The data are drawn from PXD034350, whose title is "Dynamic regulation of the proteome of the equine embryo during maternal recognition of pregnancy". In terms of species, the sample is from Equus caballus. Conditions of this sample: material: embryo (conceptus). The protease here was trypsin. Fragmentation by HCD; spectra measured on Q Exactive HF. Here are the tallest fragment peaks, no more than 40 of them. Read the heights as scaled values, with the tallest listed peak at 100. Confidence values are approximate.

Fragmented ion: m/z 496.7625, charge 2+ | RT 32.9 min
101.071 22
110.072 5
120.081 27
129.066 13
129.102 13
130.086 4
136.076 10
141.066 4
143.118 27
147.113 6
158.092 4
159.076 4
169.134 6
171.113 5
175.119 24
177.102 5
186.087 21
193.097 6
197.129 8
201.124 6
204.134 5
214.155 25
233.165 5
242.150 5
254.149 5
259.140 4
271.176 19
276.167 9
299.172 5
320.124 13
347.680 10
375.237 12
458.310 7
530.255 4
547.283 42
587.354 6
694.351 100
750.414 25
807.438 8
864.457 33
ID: GAGLFD[Carbamidomethyl]VTR
ID confidence: 90%
Formula: C43H69N13O14
Calculated mass: 991.5087 Da
Mass error: +1.8 ppm
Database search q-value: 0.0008
Protein match: Tripeptidyl-peptidase 1 (TPP1, F6TJX5)
Protein positions: 537-545
Observed mass: 991.510 Da
Identified fragments: {"a2": 101.07, "imm(F)": 120.08, "b2": 129.07, "internal GL-CO": 143.12, "a3": 158.09, "internal GL": 171.11, "y1": 175.12, "b3": 186.09, "internal VT": 201.12, "internal AGL": 242.15, "y2-NH3": 259.14, "a4": 271.18, "y2": 276.17, "b4": 299.17, "internal FD[Carbamidomethyl]": 320.12, "y5^2": 347.68, "y3": 375.24, "y4-NH3": 530.26, "y4": 547.28, "y5": 694.35, "y6": 807.44, "y7": 864.46}